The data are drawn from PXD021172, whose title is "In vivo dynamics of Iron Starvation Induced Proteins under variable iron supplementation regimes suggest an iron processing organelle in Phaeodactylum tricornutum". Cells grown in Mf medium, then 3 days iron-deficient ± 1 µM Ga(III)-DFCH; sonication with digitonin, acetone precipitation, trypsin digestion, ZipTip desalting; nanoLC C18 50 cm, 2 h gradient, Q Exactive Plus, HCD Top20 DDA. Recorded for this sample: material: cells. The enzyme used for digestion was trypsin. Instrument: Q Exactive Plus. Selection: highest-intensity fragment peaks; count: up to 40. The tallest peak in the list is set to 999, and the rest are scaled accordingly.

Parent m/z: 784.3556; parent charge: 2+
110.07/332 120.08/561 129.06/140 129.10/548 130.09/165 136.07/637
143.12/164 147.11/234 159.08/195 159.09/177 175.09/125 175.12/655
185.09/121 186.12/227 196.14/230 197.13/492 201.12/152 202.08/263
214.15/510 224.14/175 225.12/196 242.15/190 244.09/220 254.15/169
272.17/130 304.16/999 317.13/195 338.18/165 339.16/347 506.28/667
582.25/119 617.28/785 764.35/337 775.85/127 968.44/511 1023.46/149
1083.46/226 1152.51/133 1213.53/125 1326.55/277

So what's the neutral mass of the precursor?
1566.697 Da, from (m/z − 1.00728) × 2.

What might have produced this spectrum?
QLNEDGFFPTDER (confidence 0.99)

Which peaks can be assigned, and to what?
| m/z | ion |
|---|---|
| 304.16 | y2 |
| 617.28 | y5 |
| 175.12 | y1 |
| 120.08 | imm. F |
| 968.44 | y8 |
| 214.15 | a2 |
| 339.16 | b3-NH3 |
| 764.35 | y6 |
| 1326.55 | y11 |
| 1083.46 | y9 |
| 244.09 | int NE |
| 225.12 | b2-NH3 |
| 242.15 | b2 |
| 224.14 | b2-H2O |
| 338.18 | b3-H2O |
| 582.25 | b5-H2O |

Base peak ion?
The ion at m/z 304.16 is y2, corresponding to the last 2 residues (ER), charge 1+.

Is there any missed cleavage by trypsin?
None.